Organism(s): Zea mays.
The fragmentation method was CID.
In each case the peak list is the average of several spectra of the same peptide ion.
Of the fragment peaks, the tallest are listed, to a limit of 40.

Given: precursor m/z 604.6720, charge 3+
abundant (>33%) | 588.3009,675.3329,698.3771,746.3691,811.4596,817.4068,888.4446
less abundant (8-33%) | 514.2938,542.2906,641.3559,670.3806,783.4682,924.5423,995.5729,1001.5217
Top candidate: PSPLFVGLIAAASGQLDR, 99%
Modifications: none; Chemical formula: C82H134N22O24; Order not fixed by the main ion series: P1-F5, G14-R18
Marked peaks: 514.2938 -> a5 | 542.2906 -> b5 | 588.3009 -> y5 | 641.3559 -> b6 | 670.3806 -> a7 | 675.3329 -> y6 | 698.3771 -> b7 | 746.3691 -> y7 | 783.4682 -> a8 | 811.4596 -> b8 | 817.4068 -> y8 | 888.4446 -> y9 | 924.5423 -> b9 | 995.5729 -> b10 | 1001.5217 -> y10